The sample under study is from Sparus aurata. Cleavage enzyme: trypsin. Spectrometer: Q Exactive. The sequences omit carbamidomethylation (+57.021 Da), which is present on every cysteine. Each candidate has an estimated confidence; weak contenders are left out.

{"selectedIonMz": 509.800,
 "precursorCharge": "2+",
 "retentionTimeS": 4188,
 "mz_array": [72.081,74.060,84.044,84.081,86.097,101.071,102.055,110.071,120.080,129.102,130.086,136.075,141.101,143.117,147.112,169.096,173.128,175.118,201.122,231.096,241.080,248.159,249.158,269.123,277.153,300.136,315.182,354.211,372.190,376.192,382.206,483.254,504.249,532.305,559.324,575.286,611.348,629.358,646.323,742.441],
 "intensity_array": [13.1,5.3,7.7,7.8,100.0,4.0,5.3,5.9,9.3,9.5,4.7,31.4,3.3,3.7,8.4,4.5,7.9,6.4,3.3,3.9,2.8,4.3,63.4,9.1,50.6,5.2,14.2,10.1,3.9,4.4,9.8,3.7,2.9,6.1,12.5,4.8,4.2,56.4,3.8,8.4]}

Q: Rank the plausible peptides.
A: LYIPGGGITK [99%]

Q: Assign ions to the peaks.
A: {"imm T": 74.060, "imm K-NH3": 84.081, "imm L/I": 86.097, "y1-H2O+": 129.102, "y1-NH3+": 130.086, "imm Y": 136.075, "y1+": 147.112, "y2+": 248.159, "a2+": 249.158, "internal-PGGG": 269.123, "b2+": 277.153, "y7++": 315.182, "internal-PGGGI": 382.206, "internal-PGGGIT": 483.254, "y6+": 532.305, "y7-H2O+": 611.348, "y7+": 629.358, "y8+": 742.441}

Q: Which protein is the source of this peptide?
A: Proteasome assembly chaperone 2 (PSMG2, A0A671TPV9), residues 181 to 190.

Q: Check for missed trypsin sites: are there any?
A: It has none.

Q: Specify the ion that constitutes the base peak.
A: For m/z 86.097, the assignment is imm L/I: the immonium ion of leucine or isoleucine.